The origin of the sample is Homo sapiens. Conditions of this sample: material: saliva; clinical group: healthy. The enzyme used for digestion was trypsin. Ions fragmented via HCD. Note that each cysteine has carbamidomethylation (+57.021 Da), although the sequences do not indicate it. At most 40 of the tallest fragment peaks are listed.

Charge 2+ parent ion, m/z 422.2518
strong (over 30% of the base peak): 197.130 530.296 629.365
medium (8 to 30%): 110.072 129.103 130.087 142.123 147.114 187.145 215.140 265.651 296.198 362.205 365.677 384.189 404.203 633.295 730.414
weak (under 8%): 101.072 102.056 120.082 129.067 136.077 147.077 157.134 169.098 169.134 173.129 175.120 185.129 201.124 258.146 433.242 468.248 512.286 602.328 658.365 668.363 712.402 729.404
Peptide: ITVPASQK (prob. 99%)
Elemental formula: C37H66N10O12
Calculated mass: 842.4862 Da
Precursor mass error: +3.4 ppm
Cleavages seen: 6 of 7
Order taken from the database: S6-Q7
Fragment matches: 101.072 (immonium Q), 129.103 (y1-H2O), 130.087 (y1-NH3), 147.114 (y1), 169.098 (internal PA), 173.129 (internal TV-CO), 187.145 (a2), 197.130 (b2-H2O), 201.124 (internal TV), 215.140 (b2), 258.146 (y2-NH3), 265.651 (y5^2), 296.198 (b3-H2O), 362.205 (y3), 384.189 (internal PASQ), 433.242 (y4), 512.286 (y5-H2O), 530.296 (y5), 629.365 (y6), 712.402 (y7-H2O), 730.414 (y7)